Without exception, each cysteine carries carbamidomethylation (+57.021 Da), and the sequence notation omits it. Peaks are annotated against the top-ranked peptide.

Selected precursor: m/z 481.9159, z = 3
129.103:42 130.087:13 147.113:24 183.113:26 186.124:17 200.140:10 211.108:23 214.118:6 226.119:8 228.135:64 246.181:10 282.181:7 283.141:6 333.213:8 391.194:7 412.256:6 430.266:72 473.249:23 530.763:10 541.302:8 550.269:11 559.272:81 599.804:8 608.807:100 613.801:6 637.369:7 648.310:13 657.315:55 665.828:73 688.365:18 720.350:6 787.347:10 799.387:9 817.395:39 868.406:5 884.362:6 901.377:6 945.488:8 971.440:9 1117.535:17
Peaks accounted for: [(608.807, "y11++"), (559.272, "y10++"), (665.828, "y12++"), (430.266, "y4"), (228.135, "b2"), (657.315, "y12-NH3++"), (129.103, "y1-H2O"), (817.395, "y7"), (147.113, "y1"), (211.108, "b2-NH3"), (473.249, "y8++"), (186.124, "NV-CO internal"), (1117.535, "y10"), (130.087, "y1-NH3"), (550.269, "y10-H2O++"), (530.763, "y9++"), (200.140, "a2"), (246.181, "y2"), (799.387, "y7-H2O"), (945.488, "y8"), (599.804, "y11-H2O++"), (333.213, "y3"), (541.302, "y5-H2O"), (214.118, "NV internal"), (412.256, "y4-H2O"), (868.406, "b8-NH3")]
Possible identities:
1. LNVGDKEEEPSVK [high, 99%]
PTMs: none
Molecular formula: C61H102N16O24
Theoretical neutral mass: 1442.7253 Da
Share of listed intensity explained: 85%
Species: Homo sapiens
Order taken from the database: none

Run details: Sample species: Homo sapiens. Ion dissociation was performed by HCD.